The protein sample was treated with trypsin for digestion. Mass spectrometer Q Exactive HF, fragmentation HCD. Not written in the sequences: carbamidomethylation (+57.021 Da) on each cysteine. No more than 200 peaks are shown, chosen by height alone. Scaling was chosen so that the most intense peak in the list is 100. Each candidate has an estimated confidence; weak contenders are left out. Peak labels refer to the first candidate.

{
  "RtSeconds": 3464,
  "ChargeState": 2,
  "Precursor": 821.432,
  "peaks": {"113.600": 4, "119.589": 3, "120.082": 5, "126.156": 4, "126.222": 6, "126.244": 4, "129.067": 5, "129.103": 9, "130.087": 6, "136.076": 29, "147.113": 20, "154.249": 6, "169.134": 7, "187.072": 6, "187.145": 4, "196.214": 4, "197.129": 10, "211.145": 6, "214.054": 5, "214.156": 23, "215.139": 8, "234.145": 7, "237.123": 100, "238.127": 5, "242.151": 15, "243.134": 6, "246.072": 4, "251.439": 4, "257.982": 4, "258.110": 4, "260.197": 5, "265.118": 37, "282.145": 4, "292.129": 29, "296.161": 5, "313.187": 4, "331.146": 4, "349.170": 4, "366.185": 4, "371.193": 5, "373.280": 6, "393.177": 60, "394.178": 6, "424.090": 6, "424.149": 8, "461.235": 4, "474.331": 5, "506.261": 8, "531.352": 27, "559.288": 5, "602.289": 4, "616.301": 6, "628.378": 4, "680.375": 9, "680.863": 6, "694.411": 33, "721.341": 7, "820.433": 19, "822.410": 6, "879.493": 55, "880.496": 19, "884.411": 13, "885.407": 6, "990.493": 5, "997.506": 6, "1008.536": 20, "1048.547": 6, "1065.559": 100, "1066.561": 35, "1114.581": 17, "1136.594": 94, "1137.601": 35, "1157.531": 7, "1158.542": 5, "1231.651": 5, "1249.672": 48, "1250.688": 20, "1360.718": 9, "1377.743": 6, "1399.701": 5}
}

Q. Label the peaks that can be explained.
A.
237.123 → a2
1065.559 → y10
1136.594 → y11
393.177 → b3
879.493 → y8
1249.672 → y12
265.118 → b2
1066.561 → y10 iso1
1137.601 → y11 iso1
694.411 → y6
136.076 → imm(Y)
292.129 → YQ internal
531.352 → y5
214.156 → QL-CO internal
147.113 → y1
1008.536 → y9
880.496 → y8 iso1
242.151 → QL internal
197.129 → TL-H2O internal
680.375 → y13-H2O^2
129.103 → y1-H2O
1360.718 → y13-NH3
506.261 → b4
215.139 → TL internal
130.087 → y1-NH3
680.863 → y13-NH3^2
394.178 → b3 iso1
373.280 → y3
187.072 → GE internal
1377.743 → y13
474.331 → y4
371.193 → LAGE internal
238.127 → a2 iso1
129.067 → AG internal
559.288 → b5-H2O
260.197 → y2
313.187 → QLA internal
187.145 → TL-CO internal
258.110 → AGE internal

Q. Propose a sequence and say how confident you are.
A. TYQLAGEGQYGTLLK, probability 99%